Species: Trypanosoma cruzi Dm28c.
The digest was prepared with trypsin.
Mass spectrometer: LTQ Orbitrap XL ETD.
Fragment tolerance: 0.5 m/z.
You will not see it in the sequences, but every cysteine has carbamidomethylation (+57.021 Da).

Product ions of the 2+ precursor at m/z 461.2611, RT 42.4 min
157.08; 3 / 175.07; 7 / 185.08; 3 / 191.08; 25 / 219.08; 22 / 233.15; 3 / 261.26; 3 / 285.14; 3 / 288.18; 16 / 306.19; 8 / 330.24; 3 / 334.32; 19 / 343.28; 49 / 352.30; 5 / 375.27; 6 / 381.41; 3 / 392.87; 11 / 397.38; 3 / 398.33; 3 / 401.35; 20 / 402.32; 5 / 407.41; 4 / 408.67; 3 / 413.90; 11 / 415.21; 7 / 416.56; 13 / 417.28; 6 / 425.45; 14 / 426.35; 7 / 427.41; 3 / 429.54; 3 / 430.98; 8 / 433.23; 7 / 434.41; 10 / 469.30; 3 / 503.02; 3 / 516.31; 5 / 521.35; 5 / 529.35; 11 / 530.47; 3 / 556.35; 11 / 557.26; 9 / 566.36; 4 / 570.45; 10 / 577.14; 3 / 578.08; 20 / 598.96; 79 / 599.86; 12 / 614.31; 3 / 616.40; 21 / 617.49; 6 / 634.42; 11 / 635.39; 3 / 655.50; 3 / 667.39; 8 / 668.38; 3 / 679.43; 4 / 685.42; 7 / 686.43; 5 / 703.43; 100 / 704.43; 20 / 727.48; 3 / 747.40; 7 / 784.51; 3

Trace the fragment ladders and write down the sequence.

With m/z 461.2611 and charge 2+, the precursor has a neutral mass of 920.508 Da.

y ladder from the C-terminus, baseline water + proton = 19.018:
y1 175.07: +156.05 = R
y3 401.35: +226.28 = a gap that could be E + P, or L/I + L/I
y4 529.35: +128.00 = K/Q
y5 616.40: +87.05 = S
y6 703.43: +87.03 = S
From the final y ion to the full peptide (MH+): 218.08 = a gap that could be A + F, or A + M(+15.99), or M + S

Reading from the N-terminal end, the b series starts at a proton (1.007):
b2 219.08: +218.07 = a gap that could be A + F, or A + M(+15.99), or M + S
b3 306.19: +87.11 = S
b5 521.35: +215.16 = a gap that could be K/Q + S, or N + T
b6 634.42: +113.07 = L/I
b7 747.40: +112.98 = L/I
From the last b ion up to MH+ less water: 156.10 = R

What the steps support is [218.07 Da]SS(K/Q)LLR; they leave the rest open. Leu and Ile weigh the same, so both are written L.

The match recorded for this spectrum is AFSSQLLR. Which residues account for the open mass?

The gap of 218.07 is AF, calculated 218.106.
Calculated mass 920.508 Da; observed 920.508 Da.

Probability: 99%
Peak assignments: 175.07 -> y1 | 191.08 -> a2 | 219.08 -> b2 | 288.18 -> y2 or b3-H2O | 306.19 -> b3 | 343.28 -> y6-H2O++ | 375.27 -> b4-H2O | 401.35 -> y3 | 402.32 -> y3 isotope | 521.35 -> b5 | 529.35 -> y4 | 530.47 -> y4 isotope | 616.40 -> y5 | 617.49 -> y5 isotope | 634.42 -> b6 | 635.39 -> b6 isotope | 685.42 -> y6-H2O | 703.43 -> y6 | 704.43 -> y6 isotope | 747.40 -> b7